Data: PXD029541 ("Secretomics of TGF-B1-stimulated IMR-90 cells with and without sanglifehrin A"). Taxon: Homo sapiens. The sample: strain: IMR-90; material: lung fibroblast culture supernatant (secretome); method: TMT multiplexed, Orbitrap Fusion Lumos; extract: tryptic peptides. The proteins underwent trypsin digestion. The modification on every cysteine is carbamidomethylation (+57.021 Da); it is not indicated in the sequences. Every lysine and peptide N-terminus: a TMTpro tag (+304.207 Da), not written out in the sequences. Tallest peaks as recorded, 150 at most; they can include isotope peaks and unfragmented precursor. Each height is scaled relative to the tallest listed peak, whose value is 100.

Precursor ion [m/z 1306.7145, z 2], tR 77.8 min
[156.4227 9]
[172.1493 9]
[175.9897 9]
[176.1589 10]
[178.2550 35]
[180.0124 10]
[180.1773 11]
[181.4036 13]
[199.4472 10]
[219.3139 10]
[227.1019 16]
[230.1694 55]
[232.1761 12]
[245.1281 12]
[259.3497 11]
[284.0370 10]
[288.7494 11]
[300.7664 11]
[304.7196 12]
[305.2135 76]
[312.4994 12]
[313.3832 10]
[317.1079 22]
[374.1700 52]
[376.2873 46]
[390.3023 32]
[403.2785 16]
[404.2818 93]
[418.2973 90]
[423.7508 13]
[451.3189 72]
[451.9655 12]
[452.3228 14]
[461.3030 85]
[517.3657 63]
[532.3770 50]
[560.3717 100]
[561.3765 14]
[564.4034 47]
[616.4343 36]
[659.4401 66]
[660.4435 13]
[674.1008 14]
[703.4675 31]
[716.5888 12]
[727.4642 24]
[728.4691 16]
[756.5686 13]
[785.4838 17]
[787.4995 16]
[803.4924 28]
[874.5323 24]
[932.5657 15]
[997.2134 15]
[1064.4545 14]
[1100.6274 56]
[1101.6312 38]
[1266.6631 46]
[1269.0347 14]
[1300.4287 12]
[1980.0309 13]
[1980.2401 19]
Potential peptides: no reliable match
Observed mass: 2611.414 Da